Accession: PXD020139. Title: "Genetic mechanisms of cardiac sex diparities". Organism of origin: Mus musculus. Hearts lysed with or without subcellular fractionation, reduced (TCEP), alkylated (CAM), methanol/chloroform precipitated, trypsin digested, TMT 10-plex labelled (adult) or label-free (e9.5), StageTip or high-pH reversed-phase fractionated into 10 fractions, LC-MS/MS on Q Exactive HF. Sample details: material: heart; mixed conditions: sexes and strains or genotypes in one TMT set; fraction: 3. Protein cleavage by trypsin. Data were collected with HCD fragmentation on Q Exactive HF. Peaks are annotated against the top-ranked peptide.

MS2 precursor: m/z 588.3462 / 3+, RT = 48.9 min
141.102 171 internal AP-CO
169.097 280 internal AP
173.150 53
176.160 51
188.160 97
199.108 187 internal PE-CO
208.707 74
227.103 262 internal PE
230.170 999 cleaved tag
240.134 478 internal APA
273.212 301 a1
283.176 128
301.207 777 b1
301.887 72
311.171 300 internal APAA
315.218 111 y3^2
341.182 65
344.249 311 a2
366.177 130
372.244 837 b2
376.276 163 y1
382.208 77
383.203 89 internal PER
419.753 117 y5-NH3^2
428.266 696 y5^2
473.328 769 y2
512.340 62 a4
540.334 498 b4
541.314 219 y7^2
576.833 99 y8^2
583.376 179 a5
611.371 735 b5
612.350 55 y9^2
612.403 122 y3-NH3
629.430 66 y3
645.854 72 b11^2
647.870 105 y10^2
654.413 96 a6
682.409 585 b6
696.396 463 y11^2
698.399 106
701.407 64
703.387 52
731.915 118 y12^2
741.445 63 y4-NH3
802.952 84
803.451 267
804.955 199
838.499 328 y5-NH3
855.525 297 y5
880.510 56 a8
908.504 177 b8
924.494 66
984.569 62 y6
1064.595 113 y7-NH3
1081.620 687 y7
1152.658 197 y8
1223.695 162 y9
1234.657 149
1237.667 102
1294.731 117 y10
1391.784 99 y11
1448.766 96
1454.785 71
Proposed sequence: (tmt)-AAPAAAPEPERPK(tmt) - 0.99
Mods: a TMT 6/10/11-plex tag on the N-terminus and a TMT 6/10/11-plex tag on K13; Formula: C73[13C]8H133N19[15N]2O22; Precursor error: +1.4 ppm; Matched intensity: 86%; Source protein: Myosin light chain 3 (Myl3, P09542); Location: 30-42; Species: Mus musculus; Specificity: one end was not made by the enzyme; Order not shown by the fragments: P9-E10